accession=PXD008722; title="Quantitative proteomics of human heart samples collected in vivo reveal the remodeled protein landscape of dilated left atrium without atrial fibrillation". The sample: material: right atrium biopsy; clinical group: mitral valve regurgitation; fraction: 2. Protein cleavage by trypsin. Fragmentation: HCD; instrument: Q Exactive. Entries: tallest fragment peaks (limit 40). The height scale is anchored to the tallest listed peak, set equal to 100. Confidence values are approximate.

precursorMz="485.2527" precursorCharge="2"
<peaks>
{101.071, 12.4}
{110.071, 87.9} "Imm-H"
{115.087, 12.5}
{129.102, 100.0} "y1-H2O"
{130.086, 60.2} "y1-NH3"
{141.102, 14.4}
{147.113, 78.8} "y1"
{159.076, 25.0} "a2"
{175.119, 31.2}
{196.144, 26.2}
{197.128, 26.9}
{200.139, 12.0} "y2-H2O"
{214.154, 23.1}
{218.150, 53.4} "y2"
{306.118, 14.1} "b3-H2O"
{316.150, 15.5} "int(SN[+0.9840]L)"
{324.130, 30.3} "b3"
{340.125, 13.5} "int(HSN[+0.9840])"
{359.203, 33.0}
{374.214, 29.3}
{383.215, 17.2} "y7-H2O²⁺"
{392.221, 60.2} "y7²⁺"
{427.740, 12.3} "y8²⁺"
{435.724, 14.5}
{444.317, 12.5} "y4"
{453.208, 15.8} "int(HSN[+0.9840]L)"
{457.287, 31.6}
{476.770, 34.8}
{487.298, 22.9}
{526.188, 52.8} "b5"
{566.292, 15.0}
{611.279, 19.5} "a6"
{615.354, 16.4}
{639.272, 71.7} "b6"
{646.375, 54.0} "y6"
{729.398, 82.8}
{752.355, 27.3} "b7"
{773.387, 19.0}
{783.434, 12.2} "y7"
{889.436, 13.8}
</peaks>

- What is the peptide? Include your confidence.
  * DAHSN[+0.9840]LLAK (99%)